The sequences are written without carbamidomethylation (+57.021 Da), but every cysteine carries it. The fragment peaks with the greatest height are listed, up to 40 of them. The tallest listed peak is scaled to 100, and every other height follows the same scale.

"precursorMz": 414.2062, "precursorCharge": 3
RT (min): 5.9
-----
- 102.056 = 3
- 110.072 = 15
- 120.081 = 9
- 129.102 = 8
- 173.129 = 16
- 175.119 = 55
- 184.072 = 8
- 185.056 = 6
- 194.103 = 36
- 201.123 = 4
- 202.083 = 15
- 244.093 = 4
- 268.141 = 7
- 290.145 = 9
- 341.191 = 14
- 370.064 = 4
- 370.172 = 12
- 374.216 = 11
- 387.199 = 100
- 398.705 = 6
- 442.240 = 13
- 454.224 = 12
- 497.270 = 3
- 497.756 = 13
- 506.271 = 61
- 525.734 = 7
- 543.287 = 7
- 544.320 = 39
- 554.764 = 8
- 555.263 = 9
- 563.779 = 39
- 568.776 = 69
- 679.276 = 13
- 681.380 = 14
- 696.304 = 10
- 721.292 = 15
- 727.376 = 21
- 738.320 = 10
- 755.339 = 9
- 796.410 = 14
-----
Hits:
1) NN[+0.9840]QRPSGVPDR [0.90]
2) N[+0.9840]NQRPSGVPDR [0.05]
Modified residues: deamidation on N2 | Molecular formula: C49H81N19O19 | Mass error: +0.9 ppm | Matched intensity: 59%
Identified fragments under the best match: 175.119 is y1 | 194.103 is y3++ | 202.083 is a2 | 244.093 is int N[+0.9840]Q | 290.145 is y2 | 341.191 is int RPS | 370.172 is y3-NH3 | 387.199 is y3 | 442.240 is y8++ | 497.270 is y9-H2O++ | 497.756 is y9-NH3++ | 506.271 is y9++ | 543.287 is y5 | 555.263 is y10-NH3++ | 563.779 is y10++ | 727.376 is y7 | 738.320 is b7-NH3 | 755.339 is b7

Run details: Source organism: Homo sapiens. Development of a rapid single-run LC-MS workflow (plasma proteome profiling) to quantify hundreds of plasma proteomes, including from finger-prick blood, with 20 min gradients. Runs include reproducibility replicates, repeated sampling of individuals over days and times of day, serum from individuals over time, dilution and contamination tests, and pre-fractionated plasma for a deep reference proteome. MS2 fragmentation method: HCD.